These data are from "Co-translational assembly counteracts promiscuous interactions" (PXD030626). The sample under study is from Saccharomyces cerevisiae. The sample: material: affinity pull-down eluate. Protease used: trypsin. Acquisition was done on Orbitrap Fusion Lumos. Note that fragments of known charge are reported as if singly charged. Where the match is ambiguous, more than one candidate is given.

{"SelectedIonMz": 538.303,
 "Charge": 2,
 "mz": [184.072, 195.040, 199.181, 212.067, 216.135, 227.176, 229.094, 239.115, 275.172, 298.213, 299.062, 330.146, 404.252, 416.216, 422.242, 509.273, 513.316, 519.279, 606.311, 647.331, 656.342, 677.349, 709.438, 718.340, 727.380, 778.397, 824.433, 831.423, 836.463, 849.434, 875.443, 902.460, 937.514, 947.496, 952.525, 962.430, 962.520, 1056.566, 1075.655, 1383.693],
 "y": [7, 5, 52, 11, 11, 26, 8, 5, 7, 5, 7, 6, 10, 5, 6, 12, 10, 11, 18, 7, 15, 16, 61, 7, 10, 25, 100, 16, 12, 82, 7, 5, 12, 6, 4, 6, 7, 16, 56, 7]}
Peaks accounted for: 404.252 -> y4+, 519.279 -> y5+ +N[Deamidated], 606.311 -> y6+ +S, 677.349 -> y7+ +A, 778.397 -> y8+ +T, 849.434 -> y9+ +A, 962.520 -> y10+ +L, 227.176 -> b2+ +LL, 298.213 -> b3+ +A, 831.423 -> y9-H2O+, 416.216 -> y9-H2O++, 199.181 -> a2+
Matches:
  LLATASN[Deamidated]GSLK - high, 99%
Mods: deamidation on N7 | Theoretical neutral mass: 1074.5921 Da | Backbone bonds with an ion: 7 of 10 | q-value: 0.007 | Source protein: U3 small nucleolar RNA-associated protein 12 (DIP2, Q12220) | Residues: 405-415 | Species: Saccharomyces cerevisiae | Precursor neutral mass: 1074.591 Da | Order not fixed by the main ion series: G8-K11